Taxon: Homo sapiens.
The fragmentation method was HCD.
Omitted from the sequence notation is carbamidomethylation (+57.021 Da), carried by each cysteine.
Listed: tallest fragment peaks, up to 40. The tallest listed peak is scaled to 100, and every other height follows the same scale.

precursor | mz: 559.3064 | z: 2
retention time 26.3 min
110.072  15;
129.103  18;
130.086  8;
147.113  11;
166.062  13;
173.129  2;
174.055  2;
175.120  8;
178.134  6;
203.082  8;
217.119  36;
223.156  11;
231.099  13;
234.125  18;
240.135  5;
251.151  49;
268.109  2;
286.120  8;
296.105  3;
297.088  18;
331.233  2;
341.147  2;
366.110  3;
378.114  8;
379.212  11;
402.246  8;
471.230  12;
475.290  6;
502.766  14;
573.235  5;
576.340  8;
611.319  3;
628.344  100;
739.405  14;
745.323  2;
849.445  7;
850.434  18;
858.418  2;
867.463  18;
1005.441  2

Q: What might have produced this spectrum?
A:
1. LHQYTGSALK	0.99

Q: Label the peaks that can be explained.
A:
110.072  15 [imm. H];
129.103  18 [y1-18];
130.086  8 [y1-17];
147.113  11 [y1];
166.062  13 [?];
173.129  2 [?];
174.055  2 [?];
175.120  8 [?];
178.134  6 [?];
203.082  8 [?];
217.119  36 [?];
223.156  11 [a2];
231.099  13 [?];
234.125  18 [?];
240.135  5 [?];
251.151  49 [b2];
268.109  2 [?];
286.120  8 [?];
296.105  3 [?];
297.088  18 [?];
331.233  2 [y3];
341.147  2 [?];
366.110  3 [?];
378.114  8 [?];
379.212  11 [b3];
402.246  8 [?];
471.230  12 [?];
475.290  6 [y5];
502.766  14 [y9^2];
573.235  5 [?];
576.340  8 [y6];
611.319  3 [?];
628.344  100 [?];
739.405  14 [y7];
745.323  2 [?];
849.445  7 [y8-18];
850.434  18 [y8-17];
858.418  2 [b8];
867.463  18 [y8];
1005.441  2 [?]

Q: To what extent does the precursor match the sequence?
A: Theory gives m/z 559.3037; the error is then +4.9 ppm.